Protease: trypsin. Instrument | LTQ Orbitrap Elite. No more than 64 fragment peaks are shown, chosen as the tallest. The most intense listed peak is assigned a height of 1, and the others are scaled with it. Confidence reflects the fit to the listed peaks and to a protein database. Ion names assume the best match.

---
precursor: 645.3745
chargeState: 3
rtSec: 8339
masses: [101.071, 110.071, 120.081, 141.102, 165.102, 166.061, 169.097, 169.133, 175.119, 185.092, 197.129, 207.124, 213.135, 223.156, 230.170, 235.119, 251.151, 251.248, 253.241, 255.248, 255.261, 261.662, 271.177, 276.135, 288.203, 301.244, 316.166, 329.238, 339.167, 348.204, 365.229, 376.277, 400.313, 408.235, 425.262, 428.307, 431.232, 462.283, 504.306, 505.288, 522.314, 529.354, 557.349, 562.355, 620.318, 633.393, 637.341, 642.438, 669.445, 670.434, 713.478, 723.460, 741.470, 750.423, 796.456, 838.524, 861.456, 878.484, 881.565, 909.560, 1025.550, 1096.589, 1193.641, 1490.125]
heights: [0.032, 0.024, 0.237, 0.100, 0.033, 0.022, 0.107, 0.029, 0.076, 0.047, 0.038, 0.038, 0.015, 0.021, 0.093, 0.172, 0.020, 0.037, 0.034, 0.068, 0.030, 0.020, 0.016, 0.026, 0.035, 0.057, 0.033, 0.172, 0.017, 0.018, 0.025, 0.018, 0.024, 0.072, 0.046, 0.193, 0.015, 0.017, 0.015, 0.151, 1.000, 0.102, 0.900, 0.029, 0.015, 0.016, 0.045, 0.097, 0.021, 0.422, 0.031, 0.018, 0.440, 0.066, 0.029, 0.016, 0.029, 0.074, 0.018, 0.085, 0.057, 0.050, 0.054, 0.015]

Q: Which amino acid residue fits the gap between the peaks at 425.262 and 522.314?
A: The residue mass of proline (P) is 97.053, which matches the gap of 97.052.

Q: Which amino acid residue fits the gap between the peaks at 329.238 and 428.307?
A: gap=99.069; residue=valine (V); residue mass=99.068

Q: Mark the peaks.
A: 101.071 [immonium Q], 110.071 [immonium H], 120.081 [immonium F], 141.102 [internal AP-CO], 169.097 [internal AP], 175.119 [y1], 207.124 [internal PH-CO], 213.135 [y3++], 223.156 [internal HL-CO], 230.170 [cleaved tag], 235.119 [internal PH], 251.151 [internal HL], 261.662 [y4++], 271.177 [y2-NH3], 276.135 [internal FQ], 288.203 [y2], 301.244 [a1], 316.166 [internal PAF], 329.238 [b1], 348.204 [internal PHL], 400.313 [a2], 408.235 [y3-NH3], 425.262 [y3], 428.307 [b2], 431.232 [y7-NH3++], 504.306 [y4-H2O], 505.288 [y4-NH3], 522.314 [y4], 529.354 [a3], 557.349 [b3], 620.318 [y5-NH3], 637.341 [y5], 642.438 [a4], 670.434 [b4], 713.478 [a5], 723.460 [b5-H2O], 741.470 [b5], 750.423 [y6], 838.524 [b6], 861.456 [y7-NH3], 878.484 [y7], 881.565 [a7], 909.560 [b7], 1025.550 [y8], 1096.589 [y9], 1193.641 [y10]

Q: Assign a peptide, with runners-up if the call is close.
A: [+229.1629]-VVEIAPAFQLDPHLR
Match probability: 99%

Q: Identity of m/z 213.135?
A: mz=213.135; ion=y3++; description=the last 3 residues (HLR), charge 2+

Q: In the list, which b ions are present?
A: b1, b2, b3, b4, b5, b6 and b7.

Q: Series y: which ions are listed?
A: y1, y2, y3, y4, y5, y6, y7, y8, y9 and y10.

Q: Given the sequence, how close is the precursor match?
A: A theoretical m/z of 645.3736 puts the error at +1.5 ppm.